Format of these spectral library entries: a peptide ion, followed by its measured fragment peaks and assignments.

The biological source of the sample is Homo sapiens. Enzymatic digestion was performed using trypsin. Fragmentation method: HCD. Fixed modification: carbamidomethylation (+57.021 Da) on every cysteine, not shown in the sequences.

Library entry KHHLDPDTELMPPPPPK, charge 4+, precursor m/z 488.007
110.072: 4 = imm. H
126.055: 11
129.103: 9 = y1-H2O
147.113: 6 = y1
167.118: 4 = internal-PP-CO
195.113: 16 = internal-PP
213.087: 9 = internal-DP
226.155: 5 = y2-H2O
231.098: 5 = internal-TE
231.124: 4
244.166: 18 = y2
251.151: 3 = internal-HL
266.162: 5 = b2
268.166: 16 = y5^2
296.125: 6 = internal-PDT-H2O
310.177: 6
314.135: 5 = internal-PDT
316.693: 77 = y6^2
323.208: 6 = y3-H2O
341.219: 52 = y3
344.183: 4 = internal-TEL
366.178: 9 = internal-HLD
389.219: 9 = internal-PPPP
403.221: 4 = b3
407.231: 3
416.206: 4
420.261: 6 = y4-H2O
422.211: 6 = b7^2
425.168: 4
438.272: 100 = y4
443.177: 9 = internal-PDTE
463.728: 8 = b8-H2O^2
472.734: 13 = b8^2
503.237: 5 = internal-HHLD
515.243: 4
516.308: 5 = b4
517.314: 8
519.245: 4
523.259: 8
528.252: 28 = b9-H2O^2
535.326: 66 = y5
537.256: 92 = b9^2
537.324: 4
556.263: 10 = internal-PDTEL
570.797: 3
571.287: 5
571.789: 5
579.800: 15
584.793: 12 = b10-H2O^2
593.798: 73 = b10^2
602.779: 4
613.320: 3 = b5-H2O
614.382: 4
631.333: 24 = b5
632.381: 77 = y6
659.319: 12 = b11^2
671.288: 4
699.396: 3
763.417: 4 = y7
808.350: 3
843.412: 6 = b7
1055.495: 4 = b9-H2O
1073.503: 31 = b9
1186.587: 9 = b10
Match confidence: high, 99%

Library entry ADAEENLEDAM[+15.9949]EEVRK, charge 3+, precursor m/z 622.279
101.071: 8
102.055: 18 = imm. E
120.081: 11
129.102: 24 = y1-H2O
130.086: 15 = y1-NH3
141.066: 41
147.113: 25 = y1
157.097: 11
159.077: 38 = a2
167.020: 41
173.093: 15
173.128: 100
185.092: 10
187.071: 48 = b2
197.129: 9
199.181: 20
200.140: 9
201.088: 15
201.124: 24
203.103: 12
204.134: 27
215.138: 19
227.176: 16
230.114: 8 = a3
231.097: 10
243.134: 8
244.093: 13
245.077: 8
258.109: 17 = b3
303.204: 16
341.146: 8
355.125: 12 = internal-EEN-H2O
373.136: 11 = internal-EEN
402.279: 10 = y3
440.213: 8
561.759: 10 = y9^2
583.342: 10
586.303: 8 = y10-CH4SO^2
618.303: 8 = y10^2
660.365: 10 = y5
675.320: 21 = y11^2
698.840: 8
708.345: 10
730.838: 12 = y12-H2O^2
731.328: 12 = y12-NH3^2
739.836: 21 = y12^2
799.345: 12
804.359: 13 = y13^2
807.398: 11 = y6
807.883: 8 = y14-CH4SO^2
808.391: 9 = y14-CH4SO^2 isotope
839.882: 15 = y14^2
840.394: 13
878.435: 11 = y7
928.385: 10
929.460: 14 = y8-CH4SO
948.493: 11
993.454: 14 = y8
1012.500: 8
1019.535: 20
1043.422: 42
1045.414: 8
1058.500: 9
1122.501: 16 = y9
Match confidence: high, 99%

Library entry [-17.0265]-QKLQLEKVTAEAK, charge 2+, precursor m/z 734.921
129.102: 93 = y1-H2O
130.086: 29 = y1-NH3
147.113: 60 = y1
173.092: 9 = internal-TA
175.119: 12
200.139: 13 = y2-H2O
201.087: 9 = internal-AE
201.123: 11 = y2-NH3
218.150: 100 = y2
222.124: 13 = b2-H2O
240.134: 72 = b2
242.150: 23 = internal-LQ
258.145: 19 = internal-EK
275.171: 11
291.134: 41
302.135: 7 = internal-TAE
315.166: 10
325.223: 13 = a3
329.181: 25 = y3-H2O
332.193: 55
335.207: 60 = b3-H2O
347.193: 19 = y3
351.166: 42
353.218: 63 = b3
355.235: 10 = internal-LQL
370.245: 16 = internal-KLQ
373.172: 8 = internal-TAEA
404.217: 26
418.227: 28 = y4
436.254: 10
445.276: 27
446.239: 18
461.239: 15
464.249: 31 = b4-NH3
475.220: 10
481.276: 35 = b4
519.277: 55 = y5
529.298: 15
549.811: 13 = y10-H2O^2
550.305: 15 = y10-NH3^2
558.816: 7 = y10^2
566.366: 16 = a5
594.360: 20 = b5
600.335: 11 = y6-H2O
615.357: 21 = y11^2
618.345: 37 = y6
717.349: 10
718.378: 9
723.403: 18 = b6
726.415: 17 = p-NH3^2
746.440: 37 = y7
801.473: 8
851.501: 12 = b7
857.488: 8
875.500: 58
876.486: 21
932.577: 13
950.588: 16
988.589: 64
1051.616: 11 = b9
1099.630: 13
1116.654: 18
1122.683: 9
1251.733: 19
Match confidence: high, 99%

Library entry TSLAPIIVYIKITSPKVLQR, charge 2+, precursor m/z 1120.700
136.076: 14 = imm. Y
175.119: 14 = y1
183.150: 13 = internal-PI-CO
189.088: 6 = b2
211.145: 23 = internal-PI
284.161: 32 = b3-H2O
302.173: 29 = b3
324.230: 24 = internal-PII
364.187: 5
373.209: 28 = b4
395.265: 5 = internal-LAPI
416.264: 6 = y3
423.300: 19 = internal-PIIV
441.272: 6
452.250: 5 = b5-H2O
470.261: 11 = b5
565.339: 5 = b6-H2O
583.349: 20 = b6
586.364: 14 = internal-PIIVY
663.162: 7
676.443: 6
678.422: 4 = b7-H2O
696.433: 13 = b7
699.453: 5
740.481: 26 = y6
773.480: 7
777.487: 17 = b8-H2O
795.499: 12 = b8
827.511: 44 = y7
830.031: 16
928.562: 62 = y8
934.592: 100 = y16^2
940.564: 4 = b9-H2O
958.560: 17 = b9
970.119: 13 = y17^2
970.611: 18
996.467: 5
1026.652: 12 = y18^2
1041.645: 72 = y9
1071.641: 5 = b10
1072.642: 5 = b10 isotope
1098.678: 12
1103.426: 87
1105.074: 5
1111.676: 5 = p-H2O^2
1112.196: 22
1169.744: 78 = y10
1282.825: 47 = y11
1312.831: 14 = b12
1313.841: 18 = b12 isotope
1362.706: 6
1363.227: 14
1371.879: 5
1413.860: 13 = b13
1414.908: 6
1445.888: 91 = y12
1544.956: 46 = y13
1545.957: 52 = y13 isotope
1574.205: 5
1658.052: 16 = y14
1659.045: 20 = y14 isotope
1868.179: 29 = y16
1869.158: 33
1870.193: 24
Match confidence: high, 99%